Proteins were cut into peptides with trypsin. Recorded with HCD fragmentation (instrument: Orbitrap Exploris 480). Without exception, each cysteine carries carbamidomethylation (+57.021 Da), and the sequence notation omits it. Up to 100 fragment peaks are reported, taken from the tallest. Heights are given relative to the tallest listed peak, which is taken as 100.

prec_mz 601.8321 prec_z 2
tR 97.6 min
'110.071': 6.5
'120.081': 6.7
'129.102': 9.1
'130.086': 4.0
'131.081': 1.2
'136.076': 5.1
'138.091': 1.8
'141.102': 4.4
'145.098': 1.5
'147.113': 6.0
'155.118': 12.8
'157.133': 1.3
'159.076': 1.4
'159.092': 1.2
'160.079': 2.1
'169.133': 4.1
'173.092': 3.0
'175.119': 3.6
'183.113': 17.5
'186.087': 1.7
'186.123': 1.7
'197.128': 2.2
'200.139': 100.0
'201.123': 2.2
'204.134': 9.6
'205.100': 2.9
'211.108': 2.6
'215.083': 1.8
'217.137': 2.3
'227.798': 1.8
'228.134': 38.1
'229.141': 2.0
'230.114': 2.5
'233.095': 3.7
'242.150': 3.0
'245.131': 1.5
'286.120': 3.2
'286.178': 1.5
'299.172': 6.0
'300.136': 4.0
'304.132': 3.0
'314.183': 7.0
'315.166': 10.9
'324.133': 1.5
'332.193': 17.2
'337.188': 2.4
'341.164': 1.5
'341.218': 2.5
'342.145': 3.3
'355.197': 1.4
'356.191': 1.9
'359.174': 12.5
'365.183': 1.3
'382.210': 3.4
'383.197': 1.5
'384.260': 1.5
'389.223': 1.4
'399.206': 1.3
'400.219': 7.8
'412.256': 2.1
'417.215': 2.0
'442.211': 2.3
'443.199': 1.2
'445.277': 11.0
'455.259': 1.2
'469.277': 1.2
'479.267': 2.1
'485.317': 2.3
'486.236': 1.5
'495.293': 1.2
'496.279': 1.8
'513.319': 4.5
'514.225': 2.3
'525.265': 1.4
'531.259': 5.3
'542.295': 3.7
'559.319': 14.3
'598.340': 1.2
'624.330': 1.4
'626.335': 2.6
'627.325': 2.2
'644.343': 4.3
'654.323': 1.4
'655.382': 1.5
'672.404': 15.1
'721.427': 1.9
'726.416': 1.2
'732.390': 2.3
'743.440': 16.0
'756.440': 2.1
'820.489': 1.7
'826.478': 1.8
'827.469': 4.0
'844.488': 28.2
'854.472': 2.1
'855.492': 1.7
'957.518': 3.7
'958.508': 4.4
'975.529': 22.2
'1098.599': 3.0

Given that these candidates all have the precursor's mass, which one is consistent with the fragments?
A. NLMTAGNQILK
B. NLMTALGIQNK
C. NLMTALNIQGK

NLMTALNIQGK (C).

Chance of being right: 0.99
Peak identities: 129.102 (y1-H2O+), 130.086 (y1-NH3+), 145.098 (int(TA-CO)), 147.113 (y1+), 173.092 (int(TA)), 186.087 (int(QG)), 186.123 (y2-H2O+), 200.139 (a2+), 204.134 (y2+), 205.100 (int(MT-CO)), 211.108 (b2-NH3+), 215.083 (int(MT-H2O)), 217.137 (int(LM-CO)), 228.134 (b2+), 233.095 (int(MT)), 242.150 (int(IQ)), 245.131 (int(LM)), 286.120 (int(MTA-H2O)), 286.178 (int(TAL)), 299.172 (int(ALN)), 304.132 (int(MTA)), 314.183 (y3-H2O+), 315.166 (y3-NH3+), 332.193 (y3+), 341.164 (b3-H2O+), 341.218 (int(LNI)), 342.145 (b3-NH3+), 356.191 (int(NIQ)), 359.174 (b3+), 400.219 (int(TALN)), 412.256 (int(ALNI)), 417.215 (int(LMTA)), 442.211 (b4-H2O+), 443.199 (b4-NH3+), 445.277 (y4+), 469.277 (int(LNIQ)), 479.267 (y9-H2O++), 531.259 (b5+), 542.295 (y5-NH3+), 559.319 (y5+), 626.335 (b6-H2O+), 644.343 (b6+), 655.382 (y6-NH3+), 672.404 (y6+), 726.416 (y7-NH3+), 743.440 (y7+), 826.478 (y8-H2O+), 827.469 (y8-NH3+), 844.488 (y8+), 957.518 (y9-H2O+), 958.508 (y9-NH3+), 975.529 (y9+)